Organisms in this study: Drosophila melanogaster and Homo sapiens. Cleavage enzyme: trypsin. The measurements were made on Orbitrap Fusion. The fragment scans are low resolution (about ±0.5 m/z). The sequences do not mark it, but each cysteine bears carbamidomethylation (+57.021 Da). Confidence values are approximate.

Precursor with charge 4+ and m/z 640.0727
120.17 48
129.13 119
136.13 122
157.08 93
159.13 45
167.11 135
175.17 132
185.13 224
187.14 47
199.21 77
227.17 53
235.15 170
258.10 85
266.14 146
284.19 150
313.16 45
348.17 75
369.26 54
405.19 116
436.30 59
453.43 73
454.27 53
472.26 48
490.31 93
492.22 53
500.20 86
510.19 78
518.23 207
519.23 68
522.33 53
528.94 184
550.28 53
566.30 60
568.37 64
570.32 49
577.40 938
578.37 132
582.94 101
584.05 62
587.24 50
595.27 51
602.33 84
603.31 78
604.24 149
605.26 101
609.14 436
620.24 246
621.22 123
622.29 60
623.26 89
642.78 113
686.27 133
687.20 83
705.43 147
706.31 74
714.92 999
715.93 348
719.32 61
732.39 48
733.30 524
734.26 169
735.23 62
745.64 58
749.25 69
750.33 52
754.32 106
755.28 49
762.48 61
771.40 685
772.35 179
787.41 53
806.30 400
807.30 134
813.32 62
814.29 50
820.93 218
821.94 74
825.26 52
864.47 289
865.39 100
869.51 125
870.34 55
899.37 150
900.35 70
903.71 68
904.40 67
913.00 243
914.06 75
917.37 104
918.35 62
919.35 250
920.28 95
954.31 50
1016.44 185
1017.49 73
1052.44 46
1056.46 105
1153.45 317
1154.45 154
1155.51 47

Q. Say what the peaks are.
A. y13^2 at 714.92 | y10^2 at 577.40 | y14^2 at 771.40 | b7 at 733.30 | y17^3 at 609.14 | y7 at 806.30 | y10 at 1153.45 | y16^2 at 864.47 | y8 at 919.35 | b6 at 620.24 | y17^2 at 913.00 | y15^2 at 820.93 | b10 at 1016.44 | y9^2 at 528.94 | b7+i at 734.26 | y10+i at 1154.45 | b9-H2O at 899.37 | y5 at 604.24 | y7+i at 807.30 | y12^2 at 686.27 | y1 at 175.17 | b6+i at 621.22 | imm Y at 136.13 | y11^2 at 642.78 | y9 at 1056.46 | b9 at 917.37 | y8+i at 920.28 | y4 at 490.31 | b3^2 or y1-H2O at 157.08 | b10+i at 1017.49 | b8-NH3 at 813.32 | b9+i at 918.35 | y6 at 719.32 | y5-NH3 at 587.24 | y4-H2O at 472.26 | b3 at 313.16

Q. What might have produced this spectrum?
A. KSPSYGIPSVIGSMPHISDNSLDR
Match confidence: 99%
Also possible: none in contention

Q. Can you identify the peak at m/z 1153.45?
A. Peak m/z 1153.45 -> y10: the last 10 residues (PHISDNSLDR), charge 1+.

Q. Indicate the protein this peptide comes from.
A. Paired amphipathic helix protein Sin3a (Sin3A, A0A0B4K765, Drosophila melanogaster), residues 830 to 853.

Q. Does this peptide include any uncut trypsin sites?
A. Missed cleavage count: 1; located after K1.